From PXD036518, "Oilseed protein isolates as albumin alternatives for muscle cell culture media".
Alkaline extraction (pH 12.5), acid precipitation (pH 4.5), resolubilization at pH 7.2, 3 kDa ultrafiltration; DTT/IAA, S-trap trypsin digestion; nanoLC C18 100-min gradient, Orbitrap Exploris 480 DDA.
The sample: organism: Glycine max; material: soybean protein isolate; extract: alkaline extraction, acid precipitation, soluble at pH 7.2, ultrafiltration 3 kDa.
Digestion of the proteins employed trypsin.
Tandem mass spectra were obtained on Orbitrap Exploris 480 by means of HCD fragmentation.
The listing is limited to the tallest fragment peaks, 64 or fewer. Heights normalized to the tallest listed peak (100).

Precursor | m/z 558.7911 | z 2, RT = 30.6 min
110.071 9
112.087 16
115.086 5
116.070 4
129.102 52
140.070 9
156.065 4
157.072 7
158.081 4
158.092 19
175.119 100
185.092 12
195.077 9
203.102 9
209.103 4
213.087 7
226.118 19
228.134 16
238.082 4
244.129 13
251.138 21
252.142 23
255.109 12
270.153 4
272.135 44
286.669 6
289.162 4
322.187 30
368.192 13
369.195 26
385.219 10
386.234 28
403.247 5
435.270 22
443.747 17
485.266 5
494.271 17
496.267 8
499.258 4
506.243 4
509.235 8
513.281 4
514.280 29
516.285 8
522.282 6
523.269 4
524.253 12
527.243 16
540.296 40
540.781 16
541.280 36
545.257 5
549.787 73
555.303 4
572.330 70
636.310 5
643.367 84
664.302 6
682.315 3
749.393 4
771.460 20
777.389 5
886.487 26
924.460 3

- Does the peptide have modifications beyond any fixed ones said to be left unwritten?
  No, none.

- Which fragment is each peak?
  175.119 is y1, 322.187 is y2, 435.270 is y3, 572.330 is y4, 286.669 is y4^2, 643.367 is y5, 771.460 is y6, 386.234 is y6^2, 886.487 is y7, 443.747 is y7^2, 494.271 is y8^2, 545.257 is b5, 682.315 is b6, 158.092 is y1-NH3, 555.303 is y4-NH3, 485.266 is y8-H2O^2, 213.087 is b2-H2O, 527.243 is b5-H2O, 664.302 is b6-H2O, 777.389 is b7-H2O, 924.460 is b8-H2O, 203.102 is a2, 549.787 is precursor-H2O^2, 209.103 is AH internal, 244.129 is DK internal, 110.071 is imm. H, 112.087 is imm. R-NH3

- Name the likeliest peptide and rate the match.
  ETDKAHIFR
How sure: very strong, 99%
Other candidates: none

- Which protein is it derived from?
  Seed maturation protein PM31 (PM31, Q9XET1, Glycine max), residues 51 to 59.

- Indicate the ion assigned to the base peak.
  The peak at m/z 175.119 is the ion y1, which here means the last residue (R), charge 1+.

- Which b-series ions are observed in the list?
  b5 and b6.